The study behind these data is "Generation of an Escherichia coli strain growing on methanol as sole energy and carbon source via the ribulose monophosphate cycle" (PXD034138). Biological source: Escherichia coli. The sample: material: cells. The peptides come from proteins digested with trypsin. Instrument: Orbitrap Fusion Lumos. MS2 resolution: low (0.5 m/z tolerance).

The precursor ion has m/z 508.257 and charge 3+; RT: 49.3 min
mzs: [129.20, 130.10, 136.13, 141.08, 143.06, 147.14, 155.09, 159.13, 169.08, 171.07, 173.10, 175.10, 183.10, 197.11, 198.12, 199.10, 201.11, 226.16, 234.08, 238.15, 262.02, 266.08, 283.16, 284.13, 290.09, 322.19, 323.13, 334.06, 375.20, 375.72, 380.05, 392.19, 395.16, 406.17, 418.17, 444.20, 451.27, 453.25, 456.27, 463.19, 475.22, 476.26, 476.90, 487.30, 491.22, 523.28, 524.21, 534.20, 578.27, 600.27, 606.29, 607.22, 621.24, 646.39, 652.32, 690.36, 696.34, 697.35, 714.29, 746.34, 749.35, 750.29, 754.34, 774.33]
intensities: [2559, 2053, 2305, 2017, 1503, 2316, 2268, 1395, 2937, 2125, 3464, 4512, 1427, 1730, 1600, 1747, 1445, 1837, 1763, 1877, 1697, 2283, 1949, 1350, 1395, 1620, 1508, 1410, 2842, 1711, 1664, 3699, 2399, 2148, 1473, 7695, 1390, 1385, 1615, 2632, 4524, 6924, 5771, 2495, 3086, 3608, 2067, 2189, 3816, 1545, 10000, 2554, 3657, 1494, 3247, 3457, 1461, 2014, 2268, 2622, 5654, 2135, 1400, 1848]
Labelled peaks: y1 = 147.14; y4 = 523.28; y5 = 652.32; y6 = 749.35; y6 2+ = 375.20; b3 = 418.17; b4 = 475.22; b4 2+ = 238.15; b5 = 606.29; b7 = 774.33; b5 M+1 = 607.22; y6 M+1 = 750.29
Possible identities: {"RNFGMPAPEGYRK": 0.99}
Mods: none
Formula: C67H103N21O18S
Matched intensity: 25%
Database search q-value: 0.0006
Residues the ladder does not order: R1-F3, P6-A7, G10-R12